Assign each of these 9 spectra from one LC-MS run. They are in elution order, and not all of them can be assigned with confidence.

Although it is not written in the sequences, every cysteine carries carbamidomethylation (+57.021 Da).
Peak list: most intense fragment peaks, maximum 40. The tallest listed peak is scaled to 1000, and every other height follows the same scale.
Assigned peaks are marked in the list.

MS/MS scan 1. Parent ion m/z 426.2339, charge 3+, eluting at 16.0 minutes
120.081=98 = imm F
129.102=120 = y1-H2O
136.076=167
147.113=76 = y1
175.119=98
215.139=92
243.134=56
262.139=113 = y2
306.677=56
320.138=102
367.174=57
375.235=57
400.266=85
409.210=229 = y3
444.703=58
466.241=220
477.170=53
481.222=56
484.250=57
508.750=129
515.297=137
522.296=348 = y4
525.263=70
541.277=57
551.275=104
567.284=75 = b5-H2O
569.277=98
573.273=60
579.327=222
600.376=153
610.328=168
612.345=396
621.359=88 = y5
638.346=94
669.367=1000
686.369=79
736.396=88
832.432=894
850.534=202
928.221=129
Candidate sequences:
#1 EKVNNAVLFDK (0.85)
Error: -1.9 ppm | Share of listed intensity explained: 18% | Protein's organism: Chlamydomonas reinhardtii

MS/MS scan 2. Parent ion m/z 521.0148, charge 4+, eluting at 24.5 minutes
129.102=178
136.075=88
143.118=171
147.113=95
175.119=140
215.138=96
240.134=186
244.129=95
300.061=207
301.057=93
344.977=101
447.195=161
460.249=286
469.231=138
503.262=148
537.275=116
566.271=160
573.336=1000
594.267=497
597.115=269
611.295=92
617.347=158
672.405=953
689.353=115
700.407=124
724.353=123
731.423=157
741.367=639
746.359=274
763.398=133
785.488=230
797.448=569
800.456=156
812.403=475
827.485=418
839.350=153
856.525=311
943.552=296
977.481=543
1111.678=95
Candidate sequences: not identified

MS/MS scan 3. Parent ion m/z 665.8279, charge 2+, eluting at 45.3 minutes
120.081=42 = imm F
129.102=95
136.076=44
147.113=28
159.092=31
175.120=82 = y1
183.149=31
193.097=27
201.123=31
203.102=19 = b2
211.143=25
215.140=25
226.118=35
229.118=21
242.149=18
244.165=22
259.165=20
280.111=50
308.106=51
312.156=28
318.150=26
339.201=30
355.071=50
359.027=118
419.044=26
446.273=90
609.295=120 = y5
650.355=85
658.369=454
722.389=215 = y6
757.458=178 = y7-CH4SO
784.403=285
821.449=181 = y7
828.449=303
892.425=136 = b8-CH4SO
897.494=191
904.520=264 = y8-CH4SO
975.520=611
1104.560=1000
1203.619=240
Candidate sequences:
#1 TTCFVLSM[+15.9949]LSR (0.75)

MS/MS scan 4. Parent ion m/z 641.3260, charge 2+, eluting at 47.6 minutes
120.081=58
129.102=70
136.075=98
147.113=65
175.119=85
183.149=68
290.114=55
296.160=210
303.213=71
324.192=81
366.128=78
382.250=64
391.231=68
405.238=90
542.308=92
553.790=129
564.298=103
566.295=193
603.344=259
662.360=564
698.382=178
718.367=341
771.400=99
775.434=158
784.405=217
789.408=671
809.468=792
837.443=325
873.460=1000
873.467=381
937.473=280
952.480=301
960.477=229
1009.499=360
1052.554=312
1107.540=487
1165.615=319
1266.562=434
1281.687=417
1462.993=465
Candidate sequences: no peptide assigned

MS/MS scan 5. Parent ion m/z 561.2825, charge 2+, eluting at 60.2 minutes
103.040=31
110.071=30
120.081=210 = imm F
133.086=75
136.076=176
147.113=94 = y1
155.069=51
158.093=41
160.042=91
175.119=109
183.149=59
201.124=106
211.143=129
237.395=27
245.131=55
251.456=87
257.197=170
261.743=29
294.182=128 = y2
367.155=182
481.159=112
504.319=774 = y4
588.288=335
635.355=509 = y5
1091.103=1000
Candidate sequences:
#1 EEDLMPLFK (0.75)

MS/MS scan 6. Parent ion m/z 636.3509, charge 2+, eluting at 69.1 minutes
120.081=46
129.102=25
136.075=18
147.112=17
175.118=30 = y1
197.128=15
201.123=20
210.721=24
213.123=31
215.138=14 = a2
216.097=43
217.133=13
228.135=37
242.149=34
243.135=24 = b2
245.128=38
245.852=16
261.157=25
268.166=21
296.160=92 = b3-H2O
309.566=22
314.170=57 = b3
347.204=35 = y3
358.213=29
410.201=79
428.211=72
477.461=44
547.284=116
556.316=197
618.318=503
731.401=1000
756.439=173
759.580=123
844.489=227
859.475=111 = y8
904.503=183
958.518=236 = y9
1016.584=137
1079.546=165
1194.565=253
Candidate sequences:
#1 ELAVLEAQATAR (0.55)

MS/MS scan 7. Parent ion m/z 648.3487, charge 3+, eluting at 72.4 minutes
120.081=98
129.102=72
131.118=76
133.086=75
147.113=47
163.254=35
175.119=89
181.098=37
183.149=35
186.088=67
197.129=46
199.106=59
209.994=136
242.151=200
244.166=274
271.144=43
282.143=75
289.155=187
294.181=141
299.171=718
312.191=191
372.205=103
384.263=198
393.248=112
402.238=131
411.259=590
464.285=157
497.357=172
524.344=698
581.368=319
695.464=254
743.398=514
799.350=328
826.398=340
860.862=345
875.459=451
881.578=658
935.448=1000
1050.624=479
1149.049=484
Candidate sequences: no peptide assigned

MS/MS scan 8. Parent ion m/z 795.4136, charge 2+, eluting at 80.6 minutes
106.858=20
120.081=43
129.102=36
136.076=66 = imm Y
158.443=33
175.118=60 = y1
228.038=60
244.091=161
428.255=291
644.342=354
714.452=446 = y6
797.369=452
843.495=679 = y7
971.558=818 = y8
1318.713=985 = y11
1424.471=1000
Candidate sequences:
#1 EAAPSYQEIEALLR (0.90)
Error: +1.9 ppm | Share of listed intensity explained: 55% | Protein's organism: Chlamydomonas reinhardtii

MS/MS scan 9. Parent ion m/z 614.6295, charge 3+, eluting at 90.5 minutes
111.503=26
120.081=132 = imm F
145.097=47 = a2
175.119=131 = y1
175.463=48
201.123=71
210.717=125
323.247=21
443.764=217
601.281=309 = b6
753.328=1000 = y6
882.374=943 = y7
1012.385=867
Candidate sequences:
#1 TAEDALIFVEGMQFDR (0.90)
Error: +0.1 ppm | Share of listed intensity explained: 65% | Protein's organism: Chlamydomonas reinhardtii

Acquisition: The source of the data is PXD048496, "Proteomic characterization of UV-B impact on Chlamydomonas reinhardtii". The biological material was derived from Chlamydomonas reinhardtii. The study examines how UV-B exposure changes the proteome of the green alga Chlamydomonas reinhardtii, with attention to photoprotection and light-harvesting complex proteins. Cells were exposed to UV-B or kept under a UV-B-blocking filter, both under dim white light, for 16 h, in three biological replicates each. Cells disrupted with glass beads; membrane-enriched pellet solubilized in SDS/Laemmli, stacked in NuPAGE gel, in-gel trypsin digestion; nanoLC-MS/MS on a C18 column with 120-min gradient, Q Exactive HF, label-free. The sample: material: cells, membrane-enriched pellet; treatment: UV-B; time: 16 h; medium: High Salt Medium. Proteolysis was carried out with trypsin. Note that the instrument was Q Exactive HF.